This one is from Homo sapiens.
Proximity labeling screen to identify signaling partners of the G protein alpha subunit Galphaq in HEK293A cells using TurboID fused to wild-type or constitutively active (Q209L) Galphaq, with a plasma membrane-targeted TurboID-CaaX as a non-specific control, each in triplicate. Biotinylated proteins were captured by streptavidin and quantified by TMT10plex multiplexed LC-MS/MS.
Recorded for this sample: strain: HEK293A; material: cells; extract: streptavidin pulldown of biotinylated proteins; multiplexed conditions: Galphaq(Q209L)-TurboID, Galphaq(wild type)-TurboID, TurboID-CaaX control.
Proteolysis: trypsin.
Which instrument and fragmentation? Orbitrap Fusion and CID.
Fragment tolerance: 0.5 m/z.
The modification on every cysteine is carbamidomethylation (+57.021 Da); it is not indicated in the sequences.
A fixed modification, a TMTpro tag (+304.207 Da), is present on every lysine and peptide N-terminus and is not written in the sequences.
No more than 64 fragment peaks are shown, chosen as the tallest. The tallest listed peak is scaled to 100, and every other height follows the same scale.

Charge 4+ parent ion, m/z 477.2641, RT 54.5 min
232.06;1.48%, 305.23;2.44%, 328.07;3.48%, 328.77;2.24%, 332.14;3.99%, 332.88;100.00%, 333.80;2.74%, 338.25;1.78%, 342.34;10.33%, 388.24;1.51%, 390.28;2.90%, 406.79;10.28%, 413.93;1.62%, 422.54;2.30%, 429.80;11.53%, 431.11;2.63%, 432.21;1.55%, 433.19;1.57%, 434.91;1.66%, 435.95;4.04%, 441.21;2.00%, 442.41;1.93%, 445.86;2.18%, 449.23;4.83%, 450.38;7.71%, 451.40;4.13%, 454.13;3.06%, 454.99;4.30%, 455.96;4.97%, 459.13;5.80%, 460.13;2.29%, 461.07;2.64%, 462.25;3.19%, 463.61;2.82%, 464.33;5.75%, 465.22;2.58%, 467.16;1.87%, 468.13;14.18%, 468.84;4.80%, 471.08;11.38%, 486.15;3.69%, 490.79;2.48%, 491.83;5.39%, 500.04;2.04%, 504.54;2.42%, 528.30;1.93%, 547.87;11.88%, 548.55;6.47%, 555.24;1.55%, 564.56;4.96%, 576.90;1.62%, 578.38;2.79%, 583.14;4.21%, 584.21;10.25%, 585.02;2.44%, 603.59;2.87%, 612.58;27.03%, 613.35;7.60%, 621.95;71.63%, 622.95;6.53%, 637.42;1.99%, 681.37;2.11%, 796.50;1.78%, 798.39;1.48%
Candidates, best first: {"GSPHESVEDGRK": "99%"}
Modified residues: only the fixed ones
Chemical formula: C68[13C]14H134N20[15N]4O27
Theoretical neutral mass: 1905.0201 Da
Matched intensity: 52%
Species: Homo sapiens
Peak annotations: {"332.88": "y3++", "547.87": "y7++", "612.58": "y8++", "449.23": "b2", "342.34": "b4++", "406.79": "b5++", "621.95": "b9++"}